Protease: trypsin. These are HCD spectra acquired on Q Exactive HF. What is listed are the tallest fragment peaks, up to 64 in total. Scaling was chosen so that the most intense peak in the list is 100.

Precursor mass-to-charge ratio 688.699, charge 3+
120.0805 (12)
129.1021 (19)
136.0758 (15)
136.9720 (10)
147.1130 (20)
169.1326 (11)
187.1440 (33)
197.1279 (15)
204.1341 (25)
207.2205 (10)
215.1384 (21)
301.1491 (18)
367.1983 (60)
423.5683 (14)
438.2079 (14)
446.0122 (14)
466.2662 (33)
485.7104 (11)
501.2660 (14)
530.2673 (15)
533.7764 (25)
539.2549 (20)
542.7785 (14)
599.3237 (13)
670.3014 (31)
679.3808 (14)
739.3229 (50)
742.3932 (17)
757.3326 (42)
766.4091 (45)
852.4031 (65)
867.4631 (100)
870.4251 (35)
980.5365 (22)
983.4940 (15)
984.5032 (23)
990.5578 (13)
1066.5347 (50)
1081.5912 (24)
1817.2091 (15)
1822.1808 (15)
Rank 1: NSVHTMSILTITSNVVYGK [firm, 99%]
Modifications: none
Chemical formula: C90H150N24O29S
Calculated monoisotopic mass: 2063.0721 Da
Intensity explained: 81%
Cleavages seen: 15 of 18
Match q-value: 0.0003
Order not fixed by the main ion series: N1-V3, N14-V15
Annotated peaks: 129.1021 (y1-H2O), 136.0758 (imm(Y)), 147.1130 (y1), 187.1440 (internal-LT-CO), 197.1279 (internal-LT-H2O), 204.1341 (y2), 215.1384 (internal-LT), 301.1491 (b3), 367.1983 (y3), 438.2079 (b4), 466.2662 (y4), 533.7764 (b10-H2O^2), 539.2549 (b5), 542.7785 (b10^2), 599.3237 (b11^2), 670.3014 (b6), 679.3808 (y6), 739.3229 (b7-H2O), 757.3326 (b7), 766.4091 (y7), 852.4031 (b8-H2O), 867.4631 (y8), 870.4251 (b8), 980.5365 (y9), 983.4940 (b9), 1066.5347 (b10-H2O), 1081.5912 (y10)